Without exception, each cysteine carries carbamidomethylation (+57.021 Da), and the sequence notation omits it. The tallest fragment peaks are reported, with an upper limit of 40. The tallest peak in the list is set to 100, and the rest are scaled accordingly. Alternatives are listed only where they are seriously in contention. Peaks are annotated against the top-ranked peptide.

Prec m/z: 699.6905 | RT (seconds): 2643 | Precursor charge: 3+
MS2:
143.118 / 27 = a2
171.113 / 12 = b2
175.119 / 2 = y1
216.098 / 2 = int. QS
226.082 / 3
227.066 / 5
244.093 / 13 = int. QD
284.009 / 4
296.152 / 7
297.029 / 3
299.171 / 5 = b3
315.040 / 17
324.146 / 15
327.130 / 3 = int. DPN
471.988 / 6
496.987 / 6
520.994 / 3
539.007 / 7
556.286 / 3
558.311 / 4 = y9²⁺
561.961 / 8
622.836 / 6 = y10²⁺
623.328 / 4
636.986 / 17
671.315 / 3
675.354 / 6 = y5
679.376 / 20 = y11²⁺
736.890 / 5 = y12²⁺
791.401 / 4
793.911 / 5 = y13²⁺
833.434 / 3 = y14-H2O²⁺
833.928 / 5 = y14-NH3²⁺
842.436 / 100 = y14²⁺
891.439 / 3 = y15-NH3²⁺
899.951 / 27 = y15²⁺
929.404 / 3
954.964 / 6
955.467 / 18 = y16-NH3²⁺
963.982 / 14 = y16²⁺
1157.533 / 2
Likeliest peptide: AVQDPNDLEVLIDEQSRR
Assignment confidence: near certain
Also possible: none in contention
Molecular formula: C87H145N27O33; Monoisotopic mass: 2096.0498 Da; Precursor error: -0.1 ppm; Matched intensity: 70%; Bond coverage: 10 of 17; Species: Homo sapiens; Neutral mass: 2096.050 Da; Order taken from the database: A1-V2, V10-D13, E14-R17

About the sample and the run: The sample was prepared from Homo sapiens. The fragmentation method was HCD.